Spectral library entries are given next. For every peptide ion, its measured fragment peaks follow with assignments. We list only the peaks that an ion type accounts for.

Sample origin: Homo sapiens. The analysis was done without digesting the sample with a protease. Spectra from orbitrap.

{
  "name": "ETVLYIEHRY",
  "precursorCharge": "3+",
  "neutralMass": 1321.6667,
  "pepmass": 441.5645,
  "mass_to_charge": [102.06,110.07,136.08,173.13,182.08,183.11,185.17,201.12,203.10,213.09,213.16,215.14,231.10,243.13,249.16,277.16,293.64,312.15,338.18,376.22,423.21,432.21,458.22,475.24,497.26,586.27,604.29,699.36,717.37,880.43,993.51,1322.67],
  "rel": [13,5,87,14,2,5,22,8,5,10,10,4,2,3,84,29,3,2,9,2,3,1,4,57,17,5,92,1,100,80,5,31],
  "ann": ["a1","H immonium","Y immonium","int TV-28","y1","int TV-18","int VL-28","int TV","a2","b2-18","int VL","int IE-28","b2","int IE","int LY-28","int LY","y4-18(2+)","b3-18","y2","int VLY","int EHR","y6-17(2+)","y3-17","y3","y7(2+)","y4-18","y4","y5-18","y5","y6","y7","parent"]
}
Confidence in the match: 99%

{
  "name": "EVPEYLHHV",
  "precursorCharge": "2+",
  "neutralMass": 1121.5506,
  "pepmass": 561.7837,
  "mass_to_charge": [84.05,86.10,102.06,110.07,136.08,199.11,201.12,211.11,227.10,229.12,237.14,251.15,255.15,275.13,388.21,392.21,414.21,503.25,505.29,543.26,551.27,640.31,668.35,777.37,779.39,797.40,876.44,894.45],
  "rel": [7,31,10,37,16,23,100,9,32,13,3,3,37,7,2,23,7,4,7,2,6,31,42,16,4,20,2,88],
  "ann": ["E-18 immonium","L/I immonium","a1","H immonium","Y immonium","int PE-28","a2","b2-18","int PE","b2","y2-18","int LH","y2","int HH","int LHH","y3","int YLH","int PEYL","y4","int EYLH","int YLHH","int PEYLH","y5","int PEYLHH","y6-18","y6","y7-18","y7"]
}
Confidence in the match: 99%

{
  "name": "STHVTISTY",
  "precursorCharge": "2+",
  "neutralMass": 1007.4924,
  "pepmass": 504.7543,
  "mass_to_charge": [72.08,74.06,86.10,110.07,136.08,161.09,171.08,173.13,182.08,183.11,187.14,189.09,197.13,201.12,209.14,215.14,237.14,283.13,308.14,320.17,326.15,338.18,352.15,397.22,425.21,451.27,498.27,508.25,526.26,611.35,621.34,639.35,708.37,726.38,809.42],
  "rel": [13,31,43,16,68,9,4,1,100,3,2,18,3,8,3,1,11,30,5,4,38,5,2,6,38,2,2,30,36,2,30,11,18,8,3],
  "ann": ["V immonium","T immonium","L/I immonium","H immonium","Y immonium","a2","b2-18","int VT-28","y1","int VT-18","int TI-28","b2","int TI-18","int VT","int HV-28","int TI","int HV","y2","b3-18","b6(2+)","b3","int THV","y3-18","a4","b4","int HVTI","a5","b5-18","b5","a6","b6-18","b6","b7-18","b7","b8-18"]
}
Confidence in the match: 99%